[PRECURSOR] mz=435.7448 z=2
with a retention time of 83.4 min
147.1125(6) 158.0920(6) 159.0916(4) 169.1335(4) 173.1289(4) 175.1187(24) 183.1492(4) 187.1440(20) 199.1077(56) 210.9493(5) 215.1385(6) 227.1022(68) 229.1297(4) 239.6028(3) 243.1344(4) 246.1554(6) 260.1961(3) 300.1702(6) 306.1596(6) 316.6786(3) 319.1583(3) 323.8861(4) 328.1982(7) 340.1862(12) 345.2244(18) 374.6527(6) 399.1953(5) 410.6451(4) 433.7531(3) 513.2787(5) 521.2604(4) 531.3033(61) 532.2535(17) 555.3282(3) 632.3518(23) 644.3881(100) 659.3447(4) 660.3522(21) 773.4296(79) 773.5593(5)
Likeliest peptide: PELWVAR
Confidence: confident, 99%
Mods: none; Elemental formula: C41H63N11O10; Calculated mass: 869.4759 Da; Mass error: -1.0 ppm; Share of listed intensity explained: 73%; Backbone bonds with an ion: 6 of 6; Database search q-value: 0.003; Organism: Bdellovibrio bacteriovorus; Precursor neutral mass: 869.475 Da
Annotated peaks: 175.1187 [y(1)], 246.1554 [y(2)], 345.2244 [y(3)], 531.3033 [y(4)], 644.3881 [y(5)], 773.4296 [y(6)], 227.1022 [b(2)], 340.1862 [b(3)], 158.0920 [y(1)-NH3], 229.1297 [y(2)-NH3], 328.1982 [y(3)-NH3], 199.1077 [a(2)], 215.1385 [internal EL-CO], 243.1344 [internal EL], 300.1702 [internal LW], 159.0916 [imm W]

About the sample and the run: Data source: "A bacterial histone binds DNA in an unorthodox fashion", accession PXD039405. The sample: organism: Bdellovibrio bacteriovorus; material: cells; extract: whole cell extract; method: Q Exactive, HCD, 120 min gradient. Peptides were generated by digestion with trypsin. Peptide fragmentation: HCD.